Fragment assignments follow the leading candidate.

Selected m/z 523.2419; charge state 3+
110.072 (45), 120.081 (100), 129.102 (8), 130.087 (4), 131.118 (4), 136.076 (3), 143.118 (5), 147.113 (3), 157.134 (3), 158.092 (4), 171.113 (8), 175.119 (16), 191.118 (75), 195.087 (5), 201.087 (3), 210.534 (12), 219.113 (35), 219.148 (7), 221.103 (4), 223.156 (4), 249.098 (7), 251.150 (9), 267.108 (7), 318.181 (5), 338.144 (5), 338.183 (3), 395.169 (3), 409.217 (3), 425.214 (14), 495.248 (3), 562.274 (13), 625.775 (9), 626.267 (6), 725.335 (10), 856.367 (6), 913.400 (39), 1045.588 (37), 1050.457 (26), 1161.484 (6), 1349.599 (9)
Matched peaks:
175.119  y_1+
338.183  y_2+
425.214  y_3+
562.274  y_4+
725.335  y_5+
913.400  y_7+
1050.457  y_8+
625.775  y_10++
1349.599  y_11+
219.113  b_2+
318.181  b_3+
158.092  y_1-NH3+
1161.484  y_9-H2O+
191.118  a_2+
143.118  int VA-CO
171.113  int VA
195.087  int HG
201.087  int AE
249.098  int EH-H2O
267.108  int EH
338.144  int AEH
395.169  int AEHG
110.072  imm(H)
120.081  imm(F)
136.076  imm(Y)
Interpretation: AFVAEHGMYHSYR, high
Mods: none | Elemental formula: C71H98N20O19S | Theoretical neutral mass: 1566.7038 Da | Share of listed intensity explained: 80% | Cleavages seen: 9 of 12 | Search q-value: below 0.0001 | Taxon: Bacillus subtilis | Observed mass: 1566.704 Da | Order taken from the database: A1-F2, A4-E5, G7-M8

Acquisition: Taxon: Bacillus subtilis subsp. subtilis str. 168. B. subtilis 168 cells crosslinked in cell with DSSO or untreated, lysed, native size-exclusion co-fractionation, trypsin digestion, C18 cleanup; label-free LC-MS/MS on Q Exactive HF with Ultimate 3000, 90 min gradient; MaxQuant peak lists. Recorded for this sample: strain: 168. Protease used: trypsin.